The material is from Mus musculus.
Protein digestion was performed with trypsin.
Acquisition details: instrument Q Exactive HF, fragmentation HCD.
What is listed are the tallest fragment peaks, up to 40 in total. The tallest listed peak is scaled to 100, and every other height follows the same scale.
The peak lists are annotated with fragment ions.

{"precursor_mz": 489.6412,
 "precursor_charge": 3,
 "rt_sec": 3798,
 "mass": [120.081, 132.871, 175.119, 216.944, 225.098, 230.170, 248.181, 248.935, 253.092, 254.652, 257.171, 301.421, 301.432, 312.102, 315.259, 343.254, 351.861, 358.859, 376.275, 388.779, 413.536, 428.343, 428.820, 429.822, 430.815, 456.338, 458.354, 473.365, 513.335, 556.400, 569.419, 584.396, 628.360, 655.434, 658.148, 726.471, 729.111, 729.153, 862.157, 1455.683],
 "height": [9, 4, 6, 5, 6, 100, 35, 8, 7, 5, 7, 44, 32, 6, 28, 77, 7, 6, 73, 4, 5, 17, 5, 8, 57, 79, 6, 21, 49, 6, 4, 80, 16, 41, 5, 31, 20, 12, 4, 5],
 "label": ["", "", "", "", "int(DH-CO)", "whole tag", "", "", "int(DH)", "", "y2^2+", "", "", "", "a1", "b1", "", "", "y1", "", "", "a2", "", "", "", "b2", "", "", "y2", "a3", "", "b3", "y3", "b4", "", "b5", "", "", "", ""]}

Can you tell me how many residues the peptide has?
The peptide has 9 residues.

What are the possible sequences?
[+229.1629]-ILQAALDHK[+229.1629]
Reliability: almost certain, 99%
Could also be: none in contention

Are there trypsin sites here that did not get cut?
Zero.